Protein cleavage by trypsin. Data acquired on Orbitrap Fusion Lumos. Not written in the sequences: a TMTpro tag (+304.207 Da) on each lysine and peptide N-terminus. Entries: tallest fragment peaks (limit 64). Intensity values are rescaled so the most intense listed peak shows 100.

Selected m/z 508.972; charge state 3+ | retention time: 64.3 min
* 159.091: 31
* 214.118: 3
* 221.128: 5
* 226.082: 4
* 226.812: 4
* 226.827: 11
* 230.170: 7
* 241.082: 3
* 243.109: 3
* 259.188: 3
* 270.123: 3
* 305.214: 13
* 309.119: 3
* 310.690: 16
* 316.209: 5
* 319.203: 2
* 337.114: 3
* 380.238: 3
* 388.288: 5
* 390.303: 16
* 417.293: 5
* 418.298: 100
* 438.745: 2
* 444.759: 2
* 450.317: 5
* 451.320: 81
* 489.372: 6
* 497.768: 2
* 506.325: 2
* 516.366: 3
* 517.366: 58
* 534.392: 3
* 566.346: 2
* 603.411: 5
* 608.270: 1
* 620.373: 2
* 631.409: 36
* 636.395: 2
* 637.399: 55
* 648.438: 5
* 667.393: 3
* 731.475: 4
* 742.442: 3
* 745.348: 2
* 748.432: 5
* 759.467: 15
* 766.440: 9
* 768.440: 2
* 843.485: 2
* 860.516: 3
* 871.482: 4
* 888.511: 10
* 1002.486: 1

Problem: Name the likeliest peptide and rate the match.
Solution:
#1 LVNQEWK	0.99

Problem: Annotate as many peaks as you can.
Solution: 159.091: imm. W, 214.118: internal-VN, 243.109: internal-NQ, 305.214: whole tag, 310.690: y2-17(2+), 319.203: y2(2+), 390.303: a1, 418.298: b1, 438.745: y4-18(2+), 451.320: y1, 489.372: a2, 517.366: b2, 603.411: a3, 620.373: y2-17, 631.409: b3, 637.399: y2, 731.475: a4, 742.442: b4-17, 748.432: y3-18, 759.467: b4, 766.440: y3, 860.516: a5, 871.482: b5-17, 888.511: b5